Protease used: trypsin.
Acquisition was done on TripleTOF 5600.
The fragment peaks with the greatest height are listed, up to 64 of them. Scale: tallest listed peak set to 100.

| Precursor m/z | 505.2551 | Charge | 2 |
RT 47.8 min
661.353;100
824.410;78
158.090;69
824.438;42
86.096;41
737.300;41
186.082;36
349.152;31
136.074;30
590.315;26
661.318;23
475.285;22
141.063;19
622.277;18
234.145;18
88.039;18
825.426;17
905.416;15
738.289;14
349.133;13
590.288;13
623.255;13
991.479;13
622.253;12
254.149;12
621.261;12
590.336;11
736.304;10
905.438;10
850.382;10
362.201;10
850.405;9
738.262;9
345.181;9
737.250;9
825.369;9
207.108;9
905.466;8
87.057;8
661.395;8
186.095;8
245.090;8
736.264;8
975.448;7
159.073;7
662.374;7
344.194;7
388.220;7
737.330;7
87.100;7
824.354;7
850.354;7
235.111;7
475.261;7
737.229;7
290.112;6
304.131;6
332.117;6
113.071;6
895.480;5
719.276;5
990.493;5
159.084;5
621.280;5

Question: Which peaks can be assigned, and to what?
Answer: 234.145 = y2 +SK | 362.201 = y3 +Q | 475.285 = y4 +L | 590.315 = y5 +D | 661.353 = y6 +A | 824.410 = y7 +Y | 895.480 = y8 +A | 186.082 = b2 +NA | 349.152 = b3 +Y | 344.194 = y3-H2O | 345.181 = y3-NH3 | 332.117 = b3-NH3 | 87.057 = a1 | 158.090 = a2 | 235.111 = AY internal | 86.096 = L/I immonium | 88.039 = D immonium | 136.074 = Y immonium | 87.100 = L/I immonium+i | 825.426 = y7+i

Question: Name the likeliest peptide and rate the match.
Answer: NAYADLQSK (0.99)

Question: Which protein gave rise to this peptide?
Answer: Lipoprotein (Lreu_0222, A5VI18, Limosilactobacillus reuteri), residues 125 to 133.